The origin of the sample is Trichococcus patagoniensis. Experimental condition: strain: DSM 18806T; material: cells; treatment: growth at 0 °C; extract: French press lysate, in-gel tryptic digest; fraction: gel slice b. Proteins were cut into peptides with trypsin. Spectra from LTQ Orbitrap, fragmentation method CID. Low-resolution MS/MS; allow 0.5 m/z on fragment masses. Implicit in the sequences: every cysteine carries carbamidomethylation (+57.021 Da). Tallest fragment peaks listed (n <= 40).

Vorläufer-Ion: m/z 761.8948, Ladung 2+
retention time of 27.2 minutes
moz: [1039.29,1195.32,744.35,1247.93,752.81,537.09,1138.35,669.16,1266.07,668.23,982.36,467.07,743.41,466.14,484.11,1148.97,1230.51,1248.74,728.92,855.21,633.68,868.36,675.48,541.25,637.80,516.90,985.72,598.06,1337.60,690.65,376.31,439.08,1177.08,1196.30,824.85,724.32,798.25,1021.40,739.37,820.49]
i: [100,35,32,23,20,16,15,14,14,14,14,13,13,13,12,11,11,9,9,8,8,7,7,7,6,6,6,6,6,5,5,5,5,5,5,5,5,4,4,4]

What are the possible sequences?
GQAAGVGNSIMYVGAK
Conf.: 0.99

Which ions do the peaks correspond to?
y10 = 1039.29, y12 = 1195.32, precursor-H2O²⁺ = 752.81, y5 = 537.09, y11 = 1138.35, y14²⁺ = 669.16, y6 = 668.23, y9 = 982.36, b6-NH3 = 467.07, b6-H2O = 466.14, b6 = 484.11, b13-H2O = 1230.51, b10 = 855.21, y13²⁺ = 633.68, y8 = 868.36, b7 = 541.25, y12²⁺ = 598.06, y14 = 1337.60, y12 isotope = 1196.30, y10-H2O = 1021.40

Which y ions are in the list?
y5, y6, y8, y9, y10, y11, y12, y13 and y14.